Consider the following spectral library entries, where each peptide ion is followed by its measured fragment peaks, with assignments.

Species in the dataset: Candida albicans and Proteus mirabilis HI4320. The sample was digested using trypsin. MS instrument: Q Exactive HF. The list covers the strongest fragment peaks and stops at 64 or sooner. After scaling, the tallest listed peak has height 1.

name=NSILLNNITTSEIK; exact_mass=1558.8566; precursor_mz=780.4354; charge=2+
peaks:
• [120.081,0.50]
• [129.102,0.45] y1-H2O
• [130.086,0.34] y1-NH3
• [136.075,0.29]
• [147.112,0.35] y1
• [149.945,0.13]
• [157.097,0.13]
• [174.087,0.22] a2
• [175.119,0.45]
• [183.113,0.13] int. SI-H2O
• [184.071,0.17] b2-H2O
• [187.108,0.16]
• [197.128,0.17] int. IT-H2O
• [201.124,0.16] int. SI
• [202.081,0.43] b2
• [211.145,0.14]
• [215.138,0.38] int. IT
• [225.121,0.16]
• [226.119,0.19]
• [228.133,0.39] int. LN
• [229.117,0.23]
• [258.144,0.15]
• [260.195,0.16] y2
• [287.172,0.17] a3
• [297.155,0.52] b3-H2O
• [315.166,1.00] b3
• [342.177,0.22] int. LNN
• [378.174,0.16]
• [429.320,0.13]
• [540.142,0.14]
• [605.300,0.48]
• [678.363,0.23] y6
• [755.352,0.15]
• [829.490,0.16]
• [1019.530,0.21] y9
• [1055.461,0.23]
• [1132.612,0.25] y10
• [1245.679,0.16]
//
Confidence in the match: 0.99

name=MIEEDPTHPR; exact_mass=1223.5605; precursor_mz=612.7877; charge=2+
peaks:
• [120.081,0.07]
• [129.102,0.14]
• [130.086,0.03]
• [136.062,0.25]
• [136.076,0.30]
• [143.118,0.03]
• [147.076,0.03]
• [147.113,0.05]
• [152.057,0.25]
• [156.077,0.05]
• [158.092,0.10] y1-NH3
• [171.113,0.04]
• [172.116,0.40]
• [175.072,0.03]
• [175.119,0.53] y1
• [183.150,0.12]
• [186.124,0.04]
• [204.134,0.05]
• [205.097,0.04]
• [211.143,0.10]
• [215.139,0.04]
• [217.137,0.96] a2
• [228.134,0.08]
• [228.171,0.03]
• [229.130,0.10]
• [235.117,0.04] int. HP
• [241.082,0.05]
• [243.109,0.05]
• [245.132,0.15] b2
• [255.145,0.05] y2-NH3
• [270.181,0.03]
• [271.181,0.06]
• [272.171,0.26] y2
• [278.153,0.04]
• [282.180,0.03]
• [325.187,0.05]
• [325.225,0.03]
• [336.165,0.04] int. PTH
• [348.070,0.11]
• [356.110,0.04]
• [367.197,0.04]
• [368.162,0.18]
• [368.230,0.34]
• [374.176,0.05] b3
• [385.257,0.09]
• [386.186,0.06]
• [392.197,0.08]
• [409.231,0.08] y3
• [428.288,0.09]
• [439.199,0.03]
• [449.216,0.03]
• [482.276,0.07]
• [510.282,0.06] y4
• [526.310,0.03]
• [589.326,0.03] y5-H2O
• [590.307,0.07] y5-NH3
• [596.282,0.12]
• [607.332,1.00] y5
• [722.359,0.07] y6
• [851.403,0.08] y7
• [962.429,0.03] y8-H2O
• [963.428,0.04]
• [980.444,0.21] y8
• [1093.540,0.03]
//
Confidence in the match: 0.99

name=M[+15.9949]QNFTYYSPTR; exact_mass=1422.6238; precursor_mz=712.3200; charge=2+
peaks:
• [120.081,0.86] F immonium
• [129.102,0.19]
• [130.086,0.07]
• [136.076,0.17] Y immonium
• [147.113,0.11]
• [158.093,0.13] y1-NH3
• [159.113,0.07]
• [165.069,1.00]
• [167.047,0.07]
• [171.113,0.08]
• [175.119,0.47] y1
• [195.077,0.21]
• [199.374,0.07]
• [209.845,0.06]
• [212.103,0.28] b2-CH4SO
• [216.098,0.14]
• [226.082,0.08]
• [258.091,0.13] b2-H2O
• [258.145,0.09]
• [259.075,0.43] b2-NH3
• [276.102,0.69] b2
• [291.110,0.07]
• [302.841,0.16]
• [309.118,0.10]
• [311.174,0.18]
• [312.135,0.06]
• [326.145,0.13] b3-CH4SO
• [356.193,0.26] y3-NH3
• [373.220,0.31] y3
• [375.168,0.17]
• [390.144,0.20] b3
• [400.159,0.08]
• [443.225,0.12] y4-NH3
• [460.250,0.48] y4
• [570.259,0.11]
• [623.314,0.52] y5
• [732.404,0.13]
• [733.397,0.09]
• [786.370,0.45] y6
• [787.384,0.13]
• [844.426,0.07]
• [861.447,0.15]
• [862.452,0.18]
• [887.431,0.42] y7
• [1034.499,0.38] y8
• [1047.538,0.17]
• [1048.545,0.45]
• [1131.497,0.10] y9-NH3
• [1147.607,0.20]
• [1148.551,0.34] y9
• [1149.532,0.19]
//
Confidence in the match: 0.99

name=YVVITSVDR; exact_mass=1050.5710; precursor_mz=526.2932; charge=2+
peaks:
• [120.081,0.19]
• [129.102,0.05]
• [130.087,0.02]
• [136.076,1.00] Y immonium
• [147.113,0.03]
• [152.057,0.04]
• [157.109,0.02] y1-H2O
• [157.136,0.01]
• [158.056,0.01]
• [158.092,0.05] y1-NH3
• [159.112,0.02] int. SV-CO
• [171.114,0.01]
• [171.149,0.03] int. VV-CO
• [175.119,0.34] y1
• [183.112,0.02]
• [183.150,0.02]
• [185.129,0.02]
• [185.165,0.15] int. VI-CO
• [187.107,0.02] int. SV
• [187.144,0.03] int. IT-CO
• [189.086,0.02] int. TS
• [190.123,0.04]
• [197.129,0.02] int. IT-H2O
• [199.144,0.03] int. VV
• [209.104,0.02]
• [211.143,0.01]
• [213.160,0.07] int. VI
• [215.140,0.02] int. IT
• [218.688,0.02]
• [226.119,0.03]
• [233.164,0.02]
• [235.144,0.71] a2
• [239.115,0.01]
• [245.126,0.02] b2-H2O
• [263.139,0.34] b2
• [270.145,0.03]
• [273.120,0.07] y2-NH3
• [284.161,0.03]
• [290.145,0.03] y2
• [303.211,0.03]
• [335.291,0.01]
• [362.207,0.05] b3
• [372.187,0.02] y3-NH3
• [383.231,0.04]
• [389.215,0.02] y3
• [403.185,0.02] int. TSVD
• [432.251,0.02]
• [459.218,0.02] y4-NH3
• [476.249,0.07] y4
• [533.266,0.02]
• [560.268,0.02] y5-NH3
• [577.295,0.31] y5
• [632.371,0.03]
• [647.357,0.03]
• [672.365,0.02] y6-H2O
• [673.353,0.02] y6-NH3
• [690.379,0.27] y6
• [745.415,0.02]
• [771.436,0.03] y7-H2O
• [789.448,0.41] y7
• [873.488,0.01]
• [874.474,0.02]
• [888.518,0.03] y8
• [1059.536,0.02]
//
Confidence in the match: 0.99

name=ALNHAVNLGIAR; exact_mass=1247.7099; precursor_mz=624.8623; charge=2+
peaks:
• [120.081,0.06]
• [129.103,0.12]
• [130.086,0.06]
• [136.076,0.18]
• [136.087,0.12]
• [143.118,0.07] int. AV-CO
• [147.113,0.06]
• [156.077,0.06]
• [157.134,0.41] a2
• [158.092,0.09] y1-NH3
• [164.082,0.07]
• [169.134,0.09]
• [171.113,0.06] int. AV
• [175.119,0.36] y1
• [181.108,0.08] int. HA-CO
• [185.129,0.18] b2
• [197.129,0.06]
• [207.088,0.09]
• [209.104,0.20] int. HA
• [212.103,0.04]
• [214.119,0.04] int. VN
• [223.155,0.05]
• [224.115,0.14] int. NH-CO
• [228.134,0.10] int. LN
• [229.130,0.10] y2-NH3
• [233.093,0.05]
• [235.083,0.21]
• [235.119,0.13]
• [246.157,0.05] y2
• [249.171,0.05]
• [252.109,0.31] int. NH
• [277.167,0.05]
• [278.114,0.09]
• [285.157,0.11] int. AVN
• [306.120,0.07]
• [316.178,0.11]
• [323.145,0.12] int. NHA
• [348.168,0.05]
• [359.190,0.04]
• [384.225,0.05] int. VNLG
• [391.209,0.10]
• [408.236,0.22] a4
• [416.263,0.19] y4
• [419.205,0.08] b4-NH3
• [422.216,0.05] int. NHAV
• [436.230,0.13] b4
• [462.248,0.11]
• [475.781,0.06] y9++
• [479.276,0.08] a5
• [490.242,0.08] b5-NH3
• [507.269,0.16] b5
• [529.352,0.14] y5
• [532.311,0.05]
• [643.390,0.41] y6
• [654.360,0.05]
• [735.374,0.05]
• [736.385,0.06]
• [742.457,0.82] y7
• [796.467,0.05] y8-NH3
• [813.495,1.00] y8
• [815.437,0.08]
• [906.479,0.05]
• [950.556,0.20] y9
• [1064.598,0.13] y10
//
Confidence in the match: 0.99

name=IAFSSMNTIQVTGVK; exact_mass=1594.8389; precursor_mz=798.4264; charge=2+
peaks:
• [120.081,1.00] F immonium
• [129.102,0.10] y1-H2O
• [130.086,0.06] y1-NH3
• [131.282,0.04]
• [132.080,0.05]
• [136.076,0.09]
• [143.081,0.05]
• [147.113,0.14] y1
• [157.134,0.32] a2
• [159.091,0.13]
• [162.092,0.05]
• [183.111,0.04] int. VT-H2O
• [184.820,0.03]
• [185.129,0.41] b2
• [191.085,0.04]
• [191.118,0.11] int. AF-CO
• [197.129,0.04] int. TI-H2O
• [199.144,0.04]
• [199.179,0.04]
• [201.122,0.05] int. VT
• [204.134,0.05]
• [207.113,0.11] int. FS-CO
• [212.103,0.04]
• [215.139,0.04] int. TI
• [216.097,0.05] int. NT
• [217.097,0.07] int. FS-H2O
• [217.257,0.04]
• [217.277,0.04]
• [219.113,0.07] int. AF
• [223.145,0.03]
• [225.097,0.05]
• [228.134,0.04] int. QV
• [235.108,0.07] int. FS
• [242.149,0.05] int. IQ
• [283.181,0.03]
• [286.118,0.04]
• [287.176,0.06]
• [303.202,0.09] y3
• [304.129,0.11]
• [318.142,0.04]
• [332.198,0.06] b3
• [404.251,0.32] y4
• [503.319,0.13] y5
• [519.254,0.03]
• [539.284,0.03]
• [614.351,0.09] y6-NH3
• [631.380,0.22] y6
• [744.468,0.17] y7
• [845.502,0.09] y8
• [959.557,0.18] y9
• [1090.578,0.07] y10
• [1177.609,0.10] y11
• [1264.642,0.07] y12
//
Confidence in the match: 0.99